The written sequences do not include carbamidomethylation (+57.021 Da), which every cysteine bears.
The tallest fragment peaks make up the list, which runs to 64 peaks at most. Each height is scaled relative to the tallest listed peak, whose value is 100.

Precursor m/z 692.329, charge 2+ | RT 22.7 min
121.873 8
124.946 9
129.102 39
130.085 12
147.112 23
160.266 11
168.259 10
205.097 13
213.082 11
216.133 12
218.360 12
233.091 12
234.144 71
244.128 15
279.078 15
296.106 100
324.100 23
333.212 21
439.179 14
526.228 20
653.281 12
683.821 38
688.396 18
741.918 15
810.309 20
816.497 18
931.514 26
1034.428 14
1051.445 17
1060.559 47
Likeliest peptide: CYEDKNLQVSK
Estimated confidence: 0.99
Other candidates: nothing close
Mods: only the fixed ones; Elemental formula: C58H94N16O21S; Explained intensity: 79%; Source protein: Candidate bifunctional family GT51 beta-glycosyltransferase/PBP transpeptidase (Candidate murein polymerase) Glycosyltransferase family 51 (Fjoh_0889, A5FLJ8); Taxon: Flavobacterium johnsoniae; Observed mass: 1382.643 Da
What each peak is:
121.873 8 n/a
124.946 9 n/a
129.102 39 y1-H2O
130.085 12 y1-NH3
147.112 23 y1
160.266 11 n/a
168.259 10 n/a
205.097 13 n/a
213.082 11 n/a
216.133 12 y2-H2O
218.360 12 n/a
233.091 12 n/a
234.144 71 y2
244.128 15 int(DK)
279.078 15 n/a
296.106 100 a2
324.100 23 b2
333.212 21 y3
439.179 14 n/a
526.228 20 b8(2+)
653.281 12 n/a
683.821 38 parent-NH3(2+)
688.396 18 y6
741.918 15 n/a
810.309 20 b6
816.497 18 y7
931.514 26 y8
1034.428 14 b8-NH3
1051.445 17 b8
1060.559 47 y9

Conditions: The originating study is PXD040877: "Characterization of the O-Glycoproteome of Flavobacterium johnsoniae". Material from Flavobacterium johnsoniae UW101 was analysed. Sample details: strain: UW101; extract: SDS-PAGE gel bands, trypsin digest. The enzyme used for digestion was trypsin. Data were collected on Orbitrap Fusion Lumos.